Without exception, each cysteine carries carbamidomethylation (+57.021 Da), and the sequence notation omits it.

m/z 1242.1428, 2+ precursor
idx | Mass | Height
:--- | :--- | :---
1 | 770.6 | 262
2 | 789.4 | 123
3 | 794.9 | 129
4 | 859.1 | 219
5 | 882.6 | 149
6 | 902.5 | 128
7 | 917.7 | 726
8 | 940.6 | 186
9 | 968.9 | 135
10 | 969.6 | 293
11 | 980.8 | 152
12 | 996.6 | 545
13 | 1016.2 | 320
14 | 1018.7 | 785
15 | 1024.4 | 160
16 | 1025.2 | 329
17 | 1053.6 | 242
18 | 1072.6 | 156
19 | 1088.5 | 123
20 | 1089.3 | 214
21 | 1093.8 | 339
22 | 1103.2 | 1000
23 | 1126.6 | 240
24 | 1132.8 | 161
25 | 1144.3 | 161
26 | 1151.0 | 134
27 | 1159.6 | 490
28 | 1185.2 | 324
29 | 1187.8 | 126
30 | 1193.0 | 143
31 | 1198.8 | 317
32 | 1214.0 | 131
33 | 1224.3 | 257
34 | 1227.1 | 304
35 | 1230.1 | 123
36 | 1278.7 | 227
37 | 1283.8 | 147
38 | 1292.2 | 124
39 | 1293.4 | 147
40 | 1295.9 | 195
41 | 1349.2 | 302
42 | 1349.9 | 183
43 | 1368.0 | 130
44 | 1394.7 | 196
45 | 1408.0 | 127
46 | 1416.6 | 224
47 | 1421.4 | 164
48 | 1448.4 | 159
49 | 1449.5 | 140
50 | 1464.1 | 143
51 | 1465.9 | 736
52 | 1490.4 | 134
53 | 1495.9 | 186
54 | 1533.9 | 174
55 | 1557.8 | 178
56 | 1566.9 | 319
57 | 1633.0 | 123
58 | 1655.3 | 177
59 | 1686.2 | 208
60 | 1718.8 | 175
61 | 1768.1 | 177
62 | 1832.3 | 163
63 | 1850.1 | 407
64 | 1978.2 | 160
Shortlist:
1. [Carbamyl]-AVIRTGEFTPYANCILQAGVLF, probable, 85%
Chemical formula: C113H175N29O32S
Monoisotopic mass: 2482.2679 Da
Mass error: +1.3 ppm
Explained intensity: 36%
Bond coverage: 10 of 21
Protein match: D-ribose pyranase (rbsD, P36946)
Organism: Bacillus subtilis
Measured neutral mass: 2482.271 Da
Order not fixed by the main ion series: V2-E7, P10-Y11, N13-L16, G19-V20, L21-F22
Marked peaks: 1103.2 is b20^2; 1018.7 is b9; 1465.9 is y13; 917.7 is b8; 1850.1 is b16; 1025.2 is b18^2; 1185.2 is y21^2; 1566.9 is y14; 770.6 is b7; 1278.7 is b11; 1349.9 is b12; 1718.8 is b15-H2O; 1978.2 is b17

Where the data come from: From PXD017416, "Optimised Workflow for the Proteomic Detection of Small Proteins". The analysed material came from Bacillus subtilis subsp. subtilis str. 168. Experimental condition: strain: 168 trp+; material: cells; extract: Lys-C digest; method: LTQ Orbitrap Elite, CID. MS2 fragmentation method: CID. The fragment scans are low resolution (about ±0.5 m/z).